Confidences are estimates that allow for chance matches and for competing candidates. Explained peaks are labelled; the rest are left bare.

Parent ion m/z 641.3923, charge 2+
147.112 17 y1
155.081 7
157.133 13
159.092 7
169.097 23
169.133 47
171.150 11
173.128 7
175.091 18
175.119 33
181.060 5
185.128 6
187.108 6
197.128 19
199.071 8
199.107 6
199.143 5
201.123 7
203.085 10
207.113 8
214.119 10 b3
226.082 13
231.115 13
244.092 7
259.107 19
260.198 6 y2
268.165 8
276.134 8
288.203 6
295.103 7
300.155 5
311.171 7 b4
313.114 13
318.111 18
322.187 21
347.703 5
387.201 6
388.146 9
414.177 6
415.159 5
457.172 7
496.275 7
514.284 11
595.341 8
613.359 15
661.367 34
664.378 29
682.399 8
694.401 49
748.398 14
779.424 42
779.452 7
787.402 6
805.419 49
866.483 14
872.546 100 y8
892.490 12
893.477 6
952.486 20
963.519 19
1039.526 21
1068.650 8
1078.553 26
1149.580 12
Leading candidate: AAAPVPTTTLVLK (0.70)
Neutral mass: 1280.770 Da

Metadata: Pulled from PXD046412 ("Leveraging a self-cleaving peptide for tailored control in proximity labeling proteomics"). Sample source (organism): Homo sapiens. Sample conditions: material: cells; extract: streptavidin pull-down of biotinylated proteins. Peptides were generated by digestion with trypsin. Instrument for these spectra: Q Exactive HF. Fragment m/z values are singly charged equivalents where a charge could be assigned, and as recorded otherwise.